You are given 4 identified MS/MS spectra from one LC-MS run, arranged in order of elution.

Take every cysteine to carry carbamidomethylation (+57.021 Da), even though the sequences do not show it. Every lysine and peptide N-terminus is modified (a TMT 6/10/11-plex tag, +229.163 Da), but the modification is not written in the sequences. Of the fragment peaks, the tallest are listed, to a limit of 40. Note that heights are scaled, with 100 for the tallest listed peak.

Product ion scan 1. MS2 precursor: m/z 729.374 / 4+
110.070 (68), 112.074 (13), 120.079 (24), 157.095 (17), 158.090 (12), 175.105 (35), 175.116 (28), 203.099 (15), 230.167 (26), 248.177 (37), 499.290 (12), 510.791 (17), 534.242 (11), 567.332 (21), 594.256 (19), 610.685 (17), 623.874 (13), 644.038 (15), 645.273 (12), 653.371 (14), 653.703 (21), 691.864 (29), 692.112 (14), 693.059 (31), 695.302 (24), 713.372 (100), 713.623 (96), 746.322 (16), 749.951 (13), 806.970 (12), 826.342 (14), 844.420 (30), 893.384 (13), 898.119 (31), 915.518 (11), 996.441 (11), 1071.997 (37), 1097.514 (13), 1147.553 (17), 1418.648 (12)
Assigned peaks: y(1) +R 175.116, y(4) +ETE 534.242, b(5)^2 510.791, b(6)^2 +I 567.332, b(7)^2 +I 623.874, b(13)^2 915.518, b(13)^3 610.685, b(14)^3 +Q 653.371, y(1)-17 158.090, y(5)-18 645.273, y(6)-64 746.322, y(7)-64 893.384, b(9)-17^2 749.951, b(11)-17^2 806.970, precursor-64^4 713.372, imm F 120.079, cleaved tag 230.167, b(14)^3+i 653.703, precursor-64^4+i 713.623
Possible identities:
1. AKTCTIILRGGAEQFM(+15.99)EETER: 90%

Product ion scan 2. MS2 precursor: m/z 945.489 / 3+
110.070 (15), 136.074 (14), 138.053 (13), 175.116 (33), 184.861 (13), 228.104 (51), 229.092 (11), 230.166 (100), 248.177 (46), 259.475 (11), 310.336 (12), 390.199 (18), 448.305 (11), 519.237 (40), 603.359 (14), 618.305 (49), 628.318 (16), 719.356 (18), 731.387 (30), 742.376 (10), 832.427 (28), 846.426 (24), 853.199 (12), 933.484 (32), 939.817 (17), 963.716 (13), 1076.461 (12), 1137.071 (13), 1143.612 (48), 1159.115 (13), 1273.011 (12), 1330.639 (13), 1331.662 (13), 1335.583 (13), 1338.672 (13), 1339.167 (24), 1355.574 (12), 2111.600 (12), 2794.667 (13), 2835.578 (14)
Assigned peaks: y(1) +R 175.116, y(6) 719.356, y(7) +L 832.427, y(8) +T 933.484, y(10) +PI 1143.612, b(1) +C 390.199, b(2) +E 519.237, b(3) +V 618.305, b(4) +L 731.387, b(10)^2 846.426, precursor-17^3 939.817, cleaved tag 230.166
Possible identities:
1. CEVLCNQSNKPITLTVEQSR: 90%

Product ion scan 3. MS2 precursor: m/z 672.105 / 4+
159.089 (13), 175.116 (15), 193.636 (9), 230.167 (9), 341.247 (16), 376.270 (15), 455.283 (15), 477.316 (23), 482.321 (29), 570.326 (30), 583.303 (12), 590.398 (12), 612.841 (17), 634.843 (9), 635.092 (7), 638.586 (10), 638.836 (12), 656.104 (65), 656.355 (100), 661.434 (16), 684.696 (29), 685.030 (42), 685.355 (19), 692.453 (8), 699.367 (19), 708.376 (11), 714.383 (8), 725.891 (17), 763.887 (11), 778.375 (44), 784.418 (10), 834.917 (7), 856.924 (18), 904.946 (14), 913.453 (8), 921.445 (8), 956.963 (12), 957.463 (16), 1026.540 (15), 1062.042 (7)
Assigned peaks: y(1) +R 175.116, b(1)^2 +R 193.636, b(6)^2 455.283, b(8)^2 +WE 612.841, b(9)^2 +S 656.355, b(15)^2 1026.540, b(15)^3 684.696, b(16)^3 +A 708.376, y(5)-64 570.326, y(6)-64 685.355, y(7)-64 784.418, b(2)-17 482.321, b(4)-17 692.453, b(10)-17^2 725.891, precursor-64^4 656.104, imm W 159.089, cleaved tag 230.167, b(15)^3+i 685.030
Possible identities:
1. RIPLAEWESRIQEVDAQM(+15.99)LR: 90%

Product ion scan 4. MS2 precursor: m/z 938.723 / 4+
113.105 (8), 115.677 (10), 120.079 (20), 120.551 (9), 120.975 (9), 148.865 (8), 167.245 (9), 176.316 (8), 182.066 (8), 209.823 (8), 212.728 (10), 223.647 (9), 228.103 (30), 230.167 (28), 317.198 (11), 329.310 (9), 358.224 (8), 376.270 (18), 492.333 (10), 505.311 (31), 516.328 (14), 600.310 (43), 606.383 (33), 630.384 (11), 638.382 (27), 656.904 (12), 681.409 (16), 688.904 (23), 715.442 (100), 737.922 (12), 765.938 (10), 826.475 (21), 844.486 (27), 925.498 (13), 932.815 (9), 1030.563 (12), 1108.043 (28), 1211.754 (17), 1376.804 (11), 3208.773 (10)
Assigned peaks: y(1) +K 376.270, y(2) +E 505.311, y(4) +PI 715.442, y(4)^2 358.224, y(5) +E 844.486, y(6) +W 1030.563, b(7)^2 638.382, b(8) +T 1376.804, b(8)^2 688.904, b(10)^2 +PG 765.938, b(13)^2 +FGD 925.498, y(5)-18 826.475, b(7)-64 1211.754, imm F 120.079, cleaved tag 230.167
Possible identities:
1. M(+15.99)KLTVIDTPGFGDQINNENCWEPIEK: 90%

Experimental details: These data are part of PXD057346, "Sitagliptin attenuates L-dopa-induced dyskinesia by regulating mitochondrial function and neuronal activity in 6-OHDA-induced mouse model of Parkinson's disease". The origin of the sample is Mus musculus. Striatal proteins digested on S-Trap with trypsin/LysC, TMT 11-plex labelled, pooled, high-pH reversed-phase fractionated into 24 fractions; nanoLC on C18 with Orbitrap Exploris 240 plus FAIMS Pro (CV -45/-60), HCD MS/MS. Conditions of this sample: run type: fraction series; material: striatum; mixed conditions: vehicle + L-dopa and sitagliptin + L-dopa; fraction: fraction 07. For digestion, trypsin was used. Acquisition: HCD on Orbitrap Exploris 240.